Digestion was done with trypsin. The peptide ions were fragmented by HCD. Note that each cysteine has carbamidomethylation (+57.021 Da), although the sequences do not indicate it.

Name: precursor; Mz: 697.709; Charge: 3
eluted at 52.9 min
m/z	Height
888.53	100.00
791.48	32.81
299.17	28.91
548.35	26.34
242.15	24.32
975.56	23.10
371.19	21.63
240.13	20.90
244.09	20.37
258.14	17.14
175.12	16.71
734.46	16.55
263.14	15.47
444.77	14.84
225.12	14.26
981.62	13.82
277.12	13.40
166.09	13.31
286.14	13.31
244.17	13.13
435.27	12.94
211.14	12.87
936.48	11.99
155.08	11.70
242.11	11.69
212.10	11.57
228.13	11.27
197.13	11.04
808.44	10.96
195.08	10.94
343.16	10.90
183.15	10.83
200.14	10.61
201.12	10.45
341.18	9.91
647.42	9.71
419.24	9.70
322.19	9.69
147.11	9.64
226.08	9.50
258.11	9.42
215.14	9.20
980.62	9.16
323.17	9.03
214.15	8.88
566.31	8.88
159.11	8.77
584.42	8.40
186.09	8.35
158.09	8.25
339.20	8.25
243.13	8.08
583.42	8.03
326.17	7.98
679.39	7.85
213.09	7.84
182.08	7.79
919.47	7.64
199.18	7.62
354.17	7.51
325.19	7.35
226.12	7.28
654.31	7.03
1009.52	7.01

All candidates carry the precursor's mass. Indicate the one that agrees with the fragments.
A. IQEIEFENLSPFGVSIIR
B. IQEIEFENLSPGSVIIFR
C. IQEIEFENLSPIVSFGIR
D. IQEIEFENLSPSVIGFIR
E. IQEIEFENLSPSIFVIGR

B fits best.

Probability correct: 99%
Labelled peaks: y8 (888.53), y7 (791.48), y4 (548.35), b2 (242.15), y9 (975.56), b3 (371.19), y1 (175.12), y6 (734.46), y8²⁺ (444.77), b2-NH3 (225.12), y3 (435.27), internal-SPG (242.11), internal-PGSV (341.18), y5 (647.42), y2 (322.19), a2 (214.15), y1-NH3 (158.09), b3-NH3 (354.17)